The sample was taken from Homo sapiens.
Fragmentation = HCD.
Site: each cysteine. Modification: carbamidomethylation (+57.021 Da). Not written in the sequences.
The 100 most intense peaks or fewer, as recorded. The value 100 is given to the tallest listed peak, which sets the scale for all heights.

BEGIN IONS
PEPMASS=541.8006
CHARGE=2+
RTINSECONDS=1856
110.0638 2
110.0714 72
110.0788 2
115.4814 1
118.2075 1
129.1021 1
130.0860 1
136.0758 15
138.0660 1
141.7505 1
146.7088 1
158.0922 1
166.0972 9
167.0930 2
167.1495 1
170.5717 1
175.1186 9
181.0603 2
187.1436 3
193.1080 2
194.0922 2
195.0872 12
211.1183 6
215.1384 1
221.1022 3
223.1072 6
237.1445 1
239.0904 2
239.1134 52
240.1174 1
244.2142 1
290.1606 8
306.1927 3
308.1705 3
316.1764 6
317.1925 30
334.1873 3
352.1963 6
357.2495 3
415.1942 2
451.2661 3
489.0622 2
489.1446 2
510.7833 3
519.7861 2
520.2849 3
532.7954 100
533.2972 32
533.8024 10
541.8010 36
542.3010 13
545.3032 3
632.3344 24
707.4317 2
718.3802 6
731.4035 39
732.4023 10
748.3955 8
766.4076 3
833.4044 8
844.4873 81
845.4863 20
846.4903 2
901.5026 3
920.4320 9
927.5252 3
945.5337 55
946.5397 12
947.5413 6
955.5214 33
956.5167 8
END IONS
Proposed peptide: HTIVSLDAAR (0.99)
Modified residues: none
Elemental formula: C46H79N15O15
Calculated mass: 1081.5880 Da
Matched intensity: 79%
Bond coverage: 7 of 9
From protein: Tripartite motif-containing protein 16 (TRIM16, O95361)
Protein's organism: Homo sapiens
Precursor neutral mass: 1081.587 Da
Stretches of unproven order: L6-D7
Peak assignments: immonium H (110.0714), y1-NH3 (158.0922), y1 (175.1186), internal TI-CO (187.1436), a2 (211.1183), internal TI (215.1384), b2-H2O (221.1022), b2 (239.1134), b2 isotope (240.1174), y3 (317.1925), b3-H2O (334.1873), b3 (352.1963), y4-NH3 (415.1942), b4 (451.2661), b5-H2O (520.2849), prec-H2O++ (532.7954), prec-H2O++ isotope (533.2972), prec-H2O++ 2nd isotope (533.8024), prec++ (541.8010), prec++ isotope (542.3010), y5 (545.3032), y6 (632.3344), y7 (731.4035), y7 isotope (732.4023), b7-H2O (748.3955), b7 (766.4076), y8 (844.4873), y8 isotope (845.4863), y8 2nd isotope (846.4903), y9-H2O (927.5252), y9 (945.5337), y9 isotope (946.5397), y9 2nd isotope (947.5413)
Likely also present: YSDMETPLK [z=2] - y3 (357.2495), y6 (718.3802), y7 (833.4044), y8 (920.4320)